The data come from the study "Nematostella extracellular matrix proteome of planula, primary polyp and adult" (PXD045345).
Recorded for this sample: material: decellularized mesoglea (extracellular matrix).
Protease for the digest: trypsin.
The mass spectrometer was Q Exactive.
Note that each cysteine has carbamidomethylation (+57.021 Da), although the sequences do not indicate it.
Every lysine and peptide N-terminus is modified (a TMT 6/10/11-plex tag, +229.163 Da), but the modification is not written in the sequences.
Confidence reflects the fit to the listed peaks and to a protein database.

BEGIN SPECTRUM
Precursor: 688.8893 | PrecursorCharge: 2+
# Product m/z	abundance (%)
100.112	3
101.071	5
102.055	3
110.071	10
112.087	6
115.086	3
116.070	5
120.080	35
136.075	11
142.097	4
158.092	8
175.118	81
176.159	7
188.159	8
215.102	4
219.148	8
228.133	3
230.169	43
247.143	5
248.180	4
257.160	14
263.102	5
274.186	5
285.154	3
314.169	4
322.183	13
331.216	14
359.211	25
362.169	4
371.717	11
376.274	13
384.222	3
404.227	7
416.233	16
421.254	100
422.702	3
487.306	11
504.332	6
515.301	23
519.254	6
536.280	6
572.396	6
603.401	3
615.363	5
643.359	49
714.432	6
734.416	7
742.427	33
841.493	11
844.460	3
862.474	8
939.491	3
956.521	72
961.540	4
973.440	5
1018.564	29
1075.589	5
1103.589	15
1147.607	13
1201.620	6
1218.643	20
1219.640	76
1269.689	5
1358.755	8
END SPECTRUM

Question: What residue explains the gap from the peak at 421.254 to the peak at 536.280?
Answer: They sit 115.026 apart, and that matches aspartate (D) (residue mass 115.027).

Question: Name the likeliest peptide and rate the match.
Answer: EGVQVVDFVR
Estimated confidence: confident, 99%

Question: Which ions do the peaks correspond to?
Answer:
| m/z | ion |
|---|---|
| 101.071 | imm Q |
| 102.055 | imm E |
| 112.087 | imm R-NH3 |
| 120.080 | imm F |
| 158.092 | y1-NH3 |
| 175.118 | y1 |
| 215.102 | int VD |
| 219.148 | int FV-CO |
| 228.133 | int VQ |
| 230.169 | tag ion |
| 247.143 | int FV |
| 257.160 | y2-NH3 |
| 263.102 | int DF |
| 274.186 | y2 |
| 285.154 | int GVQ |
| 314.169 | int VVD |
| 331.216 | a1 |
| 359.211 | b1 |
| 362.169 | int VDF |
| 384.222 | int GVQV |
| 404.227 | y3-NH3 |
| 416.233 | b2 |
| 421.254 | y3 |
| 487.306 | a3 |
| 515.301 | b3 |
| 519.254 | y4-NH3 |
| 536.280 | y4 |
| 615.363 | a4 |
| 643.359 | b4 |
| 714.432 | a5 |
| 734.416 | y6 |
| 742.427 | b5 |
| 841.493 | b6 |
| 844.460 | y7-H2O |
| 862.474 | y7 |
| 939.491 | b7-NH3 |
| 956.521 | b7 |
| 961.540 | y8 |
| 1018.564 | y9 |
| 1075.589 | a8 |
| 1103.589 | b8 |

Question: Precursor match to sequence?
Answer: Error -1.6 ppm vs. calculated m/z 688.8904.